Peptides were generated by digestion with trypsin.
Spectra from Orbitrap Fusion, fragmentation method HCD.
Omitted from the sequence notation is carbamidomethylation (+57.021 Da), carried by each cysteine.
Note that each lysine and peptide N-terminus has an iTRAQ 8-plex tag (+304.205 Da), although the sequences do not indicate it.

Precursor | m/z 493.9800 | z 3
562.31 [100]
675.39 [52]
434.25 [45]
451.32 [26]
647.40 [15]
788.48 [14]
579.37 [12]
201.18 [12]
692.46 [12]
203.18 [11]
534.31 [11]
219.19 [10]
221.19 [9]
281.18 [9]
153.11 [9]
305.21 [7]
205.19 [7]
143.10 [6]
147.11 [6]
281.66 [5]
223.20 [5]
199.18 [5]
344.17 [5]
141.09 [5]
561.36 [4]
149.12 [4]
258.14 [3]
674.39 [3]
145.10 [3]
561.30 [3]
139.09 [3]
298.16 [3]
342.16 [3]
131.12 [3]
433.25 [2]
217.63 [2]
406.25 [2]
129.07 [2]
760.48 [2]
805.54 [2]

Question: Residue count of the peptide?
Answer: 7 residues in total.

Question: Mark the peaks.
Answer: 451.32 [y1 +K], 579.37 [y2 +Q], 692.46 [y3 +L], 805.54 [y4 +L], 434.25 [b1 +E], 562.31 [b2 +Q], 675.39 [b3 +I], 788.48 [b4 +L], 561.36 [y2-H2O], 406.25 [a1], 534.31 [a2], 647.40 [a3], 760.48 [a4]

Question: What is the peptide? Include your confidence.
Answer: EQILLQK
Match confidence: almost certain, 99%

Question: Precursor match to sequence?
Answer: By calculation the m/z is 493.9833, which means an error of -6.8 ppm.

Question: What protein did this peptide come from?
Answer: Actinin alpha 2 (ACTN2, A0A8D1QD64), residues 421 to 427.